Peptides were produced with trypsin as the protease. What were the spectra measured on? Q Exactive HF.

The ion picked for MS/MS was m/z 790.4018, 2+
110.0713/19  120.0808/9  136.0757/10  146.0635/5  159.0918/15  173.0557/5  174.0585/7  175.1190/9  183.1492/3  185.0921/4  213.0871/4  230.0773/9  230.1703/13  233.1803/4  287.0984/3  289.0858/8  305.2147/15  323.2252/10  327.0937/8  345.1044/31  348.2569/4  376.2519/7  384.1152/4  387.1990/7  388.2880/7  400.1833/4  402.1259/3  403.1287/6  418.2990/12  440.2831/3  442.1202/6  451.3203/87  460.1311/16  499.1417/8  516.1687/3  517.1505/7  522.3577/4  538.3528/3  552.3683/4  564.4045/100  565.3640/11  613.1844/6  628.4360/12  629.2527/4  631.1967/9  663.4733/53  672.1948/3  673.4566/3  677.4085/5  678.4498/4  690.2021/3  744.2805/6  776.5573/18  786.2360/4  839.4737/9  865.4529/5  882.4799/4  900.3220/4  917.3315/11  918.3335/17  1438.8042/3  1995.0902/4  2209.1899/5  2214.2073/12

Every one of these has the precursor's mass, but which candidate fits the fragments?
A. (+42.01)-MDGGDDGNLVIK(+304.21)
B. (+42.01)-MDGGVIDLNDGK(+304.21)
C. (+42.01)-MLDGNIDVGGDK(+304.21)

A. The b and y ions that match come to 9 for A, 4 for B and 2 for C.

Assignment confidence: high
Peak identities: y2 = 564.4045, y1 = 451.3203, y3 = 663.4733, internal DGGD = 345.1044, y4 = 776.5573, cleaved tag = 305.2147, b9 = 917.3315, internal DGG = 230.0773, b2 = 289.0858, b1 = 174.0585, b4 = 403.1287, internal DG = 173.0557, a1 = 146.0635, b8-H2O = 786.2360, internal DGNL = 400.1833, internal DGN = 287.0984, internal DDGN = 402.1259, b7-H2O = 672.1948, b7 = 690.2021